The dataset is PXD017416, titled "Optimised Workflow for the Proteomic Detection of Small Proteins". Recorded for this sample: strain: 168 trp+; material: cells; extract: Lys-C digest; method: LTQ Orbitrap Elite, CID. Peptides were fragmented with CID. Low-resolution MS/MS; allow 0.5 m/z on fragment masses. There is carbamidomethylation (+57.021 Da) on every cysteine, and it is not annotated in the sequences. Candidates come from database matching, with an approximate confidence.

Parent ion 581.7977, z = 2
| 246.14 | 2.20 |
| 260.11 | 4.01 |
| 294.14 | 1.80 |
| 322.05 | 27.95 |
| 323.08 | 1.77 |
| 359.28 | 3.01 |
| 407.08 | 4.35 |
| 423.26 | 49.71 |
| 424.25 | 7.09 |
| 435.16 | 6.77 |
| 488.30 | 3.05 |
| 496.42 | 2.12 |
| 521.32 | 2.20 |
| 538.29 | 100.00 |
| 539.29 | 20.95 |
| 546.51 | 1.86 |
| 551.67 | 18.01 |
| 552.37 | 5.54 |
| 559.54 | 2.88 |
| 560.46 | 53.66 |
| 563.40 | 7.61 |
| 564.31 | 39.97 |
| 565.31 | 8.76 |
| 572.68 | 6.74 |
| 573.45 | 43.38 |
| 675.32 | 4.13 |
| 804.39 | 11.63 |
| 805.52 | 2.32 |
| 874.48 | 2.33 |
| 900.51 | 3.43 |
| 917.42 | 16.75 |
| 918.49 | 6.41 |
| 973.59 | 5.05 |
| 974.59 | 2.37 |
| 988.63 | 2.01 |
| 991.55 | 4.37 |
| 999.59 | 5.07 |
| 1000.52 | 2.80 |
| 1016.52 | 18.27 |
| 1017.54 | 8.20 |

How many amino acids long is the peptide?
Peptide length = 9 residues.

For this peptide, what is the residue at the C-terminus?
The residue is lysine (K).

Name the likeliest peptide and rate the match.
(+43.01)-QMSREELVK
Posterior probability: 85%

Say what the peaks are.
y2 +VK (246.14); y3 +L (359.28); y4 +E (488.30); y8 (991.55); y8^2 (496.42); b5 (675.32); b6 +E (804.39); b7 +L (917.42); b8 +V (1016.52); y8-H2O (973.59); b7-NH3 (900.51); b8-NH3 (999.59); b6+i (805.52); b7+i (918.49); b8-NH3+i (1000.52); b8+i (1017.54)